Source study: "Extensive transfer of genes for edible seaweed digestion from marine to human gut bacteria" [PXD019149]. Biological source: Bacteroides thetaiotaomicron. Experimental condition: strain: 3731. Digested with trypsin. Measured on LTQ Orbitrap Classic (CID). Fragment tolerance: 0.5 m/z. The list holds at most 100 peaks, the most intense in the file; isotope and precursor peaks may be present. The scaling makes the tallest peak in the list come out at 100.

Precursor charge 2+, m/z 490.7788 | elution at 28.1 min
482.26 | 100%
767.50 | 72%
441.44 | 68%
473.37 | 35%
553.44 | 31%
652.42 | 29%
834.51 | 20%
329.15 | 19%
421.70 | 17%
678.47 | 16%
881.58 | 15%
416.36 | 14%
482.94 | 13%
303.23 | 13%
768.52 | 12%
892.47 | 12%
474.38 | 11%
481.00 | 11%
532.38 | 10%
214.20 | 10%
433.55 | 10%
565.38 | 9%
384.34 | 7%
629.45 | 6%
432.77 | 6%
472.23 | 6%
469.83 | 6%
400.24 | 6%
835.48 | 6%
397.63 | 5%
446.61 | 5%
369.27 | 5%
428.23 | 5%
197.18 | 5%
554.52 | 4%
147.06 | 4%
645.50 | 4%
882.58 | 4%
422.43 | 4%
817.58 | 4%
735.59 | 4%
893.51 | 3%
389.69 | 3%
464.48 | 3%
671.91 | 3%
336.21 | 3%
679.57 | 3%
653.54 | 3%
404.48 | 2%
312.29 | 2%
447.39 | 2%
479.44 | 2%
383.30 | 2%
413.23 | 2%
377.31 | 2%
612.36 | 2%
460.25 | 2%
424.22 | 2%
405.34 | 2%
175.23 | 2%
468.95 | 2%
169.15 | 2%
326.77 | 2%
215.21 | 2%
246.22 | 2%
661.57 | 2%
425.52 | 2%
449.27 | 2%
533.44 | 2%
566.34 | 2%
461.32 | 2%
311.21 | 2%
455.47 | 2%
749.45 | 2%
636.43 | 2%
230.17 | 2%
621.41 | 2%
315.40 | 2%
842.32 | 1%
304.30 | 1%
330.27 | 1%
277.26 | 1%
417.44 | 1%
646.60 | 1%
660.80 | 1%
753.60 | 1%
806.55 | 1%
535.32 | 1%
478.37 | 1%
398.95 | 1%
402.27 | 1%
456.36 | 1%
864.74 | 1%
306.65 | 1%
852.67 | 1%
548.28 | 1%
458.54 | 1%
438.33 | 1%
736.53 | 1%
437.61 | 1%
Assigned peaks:
  147.06 y1+
  303.23 y3+
  416.36 y4+
  553.44 y5+
  652.42 y6+
  767.50 y7+
  384.34 y7++
  881.58 y8+
  441.44 y8++
  214.20 b2+
  329.15 b3+
  428.23 b4+
  565.38 b5+
  678.47 b6+
  735.59 b7+
  834.51 b8+
  197.18 b2-NH3+
  312.29 b3-NH3+
  817.58 b8-NH3+
  400.24 a4+
  482.26 parent-H2O++
  417.44 y4+ 13C
  554.52 y5+ 13C
  566.34 b5+ 13C
  653.54 y6+ 13C
  679.57 b6+ 13C
  736.53 b7+ 13C
  768.52 y7+ 13C
  835.48 b8+ 13C
  882.58 y8+ 13C
Proposed sequence: VNDVHLGVK, 0.99
Molecular formula: C43H73N13O13; Calculated monoisotopic mass: 979.5451 Da; Precursor mass error: -2.1 ppm; Bonds covered: 8 of 8; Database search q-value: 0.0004; Observed mass: 979.543 Da; Order taken from the database: none